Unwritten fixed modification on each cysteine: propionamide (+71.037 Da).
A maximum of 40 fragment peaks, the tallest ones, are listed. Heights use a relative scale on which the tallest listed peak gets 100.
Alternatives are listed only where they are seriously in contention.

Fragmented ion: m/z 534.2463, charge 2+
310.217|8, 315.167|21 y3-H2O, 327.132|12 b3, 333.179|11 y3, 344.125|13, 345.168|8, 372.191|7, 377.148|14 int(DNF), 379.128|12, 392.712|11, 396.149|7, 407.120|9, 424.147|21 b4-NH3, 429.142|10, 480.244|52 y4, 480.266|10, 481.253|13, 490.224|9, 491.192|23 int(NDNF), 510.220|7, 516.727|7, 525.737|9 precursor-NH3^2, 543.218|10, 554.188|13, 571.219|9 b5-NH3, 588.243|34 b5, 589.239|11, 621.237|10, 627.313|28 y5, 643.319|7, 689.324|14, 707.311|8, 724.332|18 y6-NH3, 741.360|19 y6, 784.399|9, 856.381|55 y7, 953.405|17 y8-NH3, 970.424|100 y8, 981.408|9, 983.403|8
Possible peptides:
1. PNDNFFEGK [high, 99%]
Formula: C48H66N12O16
Theoretical neutral mass: 1066.4720 Da
Matched intensity: 66%
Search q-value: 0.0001
Measured neutral mass: 1066.478 Da
Peptide ends: one end was not made by the enzyme
Stretches of unproven order: E7-K9

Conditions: The specimen is from Homo sapiens. Sample conditions: material: cerebral cortex; clinical group: Alzheimer disease; extract: sarkosyl-insoluble fraction. Digestion of the proteins employed trypsin. Which instrument? timsTOF Pro.